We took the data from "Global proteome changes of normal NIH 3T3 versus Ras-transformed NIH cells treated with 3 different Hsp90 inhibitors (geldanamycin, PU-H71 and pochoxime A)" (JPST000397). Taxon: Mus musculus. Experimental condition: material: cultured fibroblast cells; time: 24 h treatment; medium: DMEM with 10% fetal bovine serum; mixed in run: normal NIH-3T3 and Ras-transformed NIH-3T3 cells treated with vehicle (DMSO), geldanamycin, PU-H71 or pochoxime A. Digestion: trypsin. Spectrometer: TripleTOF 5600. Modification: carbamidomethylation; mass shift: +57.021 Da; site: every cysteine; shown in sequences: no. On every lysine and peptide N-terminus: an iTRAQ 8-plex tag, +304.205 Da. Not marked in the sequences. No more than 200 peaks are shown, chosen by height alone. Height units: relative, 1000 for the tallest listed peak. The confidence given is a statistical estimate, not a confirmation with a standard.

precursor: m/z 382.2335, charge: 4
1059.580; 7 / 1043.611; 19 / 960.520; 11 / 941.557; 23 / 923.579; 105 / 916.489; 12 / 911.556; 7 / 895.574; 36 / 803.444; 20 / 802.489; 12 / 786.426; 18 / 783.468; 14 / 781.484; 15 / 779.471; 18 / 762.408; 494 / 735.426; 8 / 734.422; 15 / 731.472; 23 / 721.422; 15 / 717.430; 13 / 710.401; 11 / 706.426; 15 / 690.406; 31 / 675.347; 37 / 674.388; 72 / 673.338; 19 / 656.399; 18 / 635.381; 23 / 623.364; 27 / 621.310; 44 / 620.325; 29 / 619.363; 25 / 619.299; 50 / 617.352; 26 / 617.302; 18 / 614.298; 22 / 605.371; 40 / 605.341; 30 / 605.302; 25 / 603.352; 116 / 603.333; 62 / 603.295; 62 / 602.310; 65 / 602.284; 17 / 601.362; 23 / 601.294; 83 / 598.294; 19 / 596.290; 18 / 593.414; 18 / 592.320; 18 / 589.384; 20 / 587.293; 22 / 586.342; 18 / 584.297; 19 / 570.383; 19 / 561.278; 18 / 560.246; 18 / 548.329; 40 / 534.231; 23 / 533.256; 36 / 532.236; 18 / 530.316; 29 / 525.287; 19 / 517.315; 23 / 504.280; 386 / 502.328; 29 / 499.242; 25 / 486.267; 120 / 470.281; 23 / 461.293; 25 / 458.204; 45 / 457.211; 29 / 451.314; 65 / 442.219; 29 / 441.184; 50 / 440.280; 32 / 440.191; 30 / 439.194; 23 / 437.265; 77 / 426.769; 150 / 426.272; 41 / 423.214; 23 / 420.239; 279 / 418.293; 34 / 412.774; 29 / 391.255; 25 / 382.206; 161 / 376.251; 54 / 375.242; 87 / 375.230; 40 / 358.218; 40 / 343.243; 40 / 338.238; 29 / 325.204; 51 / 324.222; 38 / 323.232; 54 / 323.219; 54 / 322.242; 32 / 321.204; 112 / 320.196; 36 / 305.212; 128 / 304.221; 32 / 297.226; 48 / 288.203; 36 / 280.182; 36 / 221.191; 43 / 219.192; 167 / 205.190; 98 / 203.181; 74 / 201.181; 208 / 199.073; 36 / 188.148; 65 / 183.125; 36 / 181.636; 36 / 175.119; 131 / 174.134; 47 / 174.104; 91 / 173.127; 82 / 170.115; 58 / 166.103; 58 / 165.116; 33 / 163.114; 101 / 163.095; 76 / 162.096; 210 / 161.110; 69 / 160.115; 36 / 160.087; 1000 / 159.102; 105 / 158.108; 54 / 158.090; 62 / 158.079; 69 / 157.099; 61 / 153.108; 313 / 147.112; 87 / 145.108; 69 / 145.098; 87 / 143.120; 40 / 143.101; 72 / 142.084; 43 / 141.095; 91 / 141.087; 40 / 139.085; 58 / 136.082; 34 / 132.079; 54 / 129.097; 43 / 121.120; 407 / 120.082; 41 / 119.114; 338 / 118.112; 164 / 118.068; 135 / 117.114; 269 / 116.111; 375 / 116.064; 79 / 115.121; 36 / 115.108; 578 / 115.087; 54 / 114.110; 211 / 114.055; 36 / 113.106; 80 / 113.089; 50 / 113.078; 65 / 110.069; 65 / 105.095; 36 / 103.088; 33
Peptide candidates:
1. DKAVESLR	0.99
PTMs: only the fixed ones
Calculated mass: 1524.9085 Da
Error: -2.4 ppm
Share of listed intensity explained: 34%
Bond coverage: 7 of 7
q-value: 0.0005
Stretches of unproven order: none
What each peak is:
reporter ion: 113.11
reporter ion: 114.11
reporter ion: 115.11
reporter ion: 115.12
reporter ion: 116.11
reporter ion: 117.11
reporter ion: 118.11
reporter ion: 119.11
reporter ion: 121.12
y(1)-17: 158.09
y(1): 175.12
y(2): 288.20
intact tag: 305.21
y(3): 375.23
b(1): 420.24
b(2)^2: 426.77
y(4)-18: 486.27
y(4): 504.28
y(5): 603.35
y(6): 674.39
a(3): 895.57
b(3): 923.58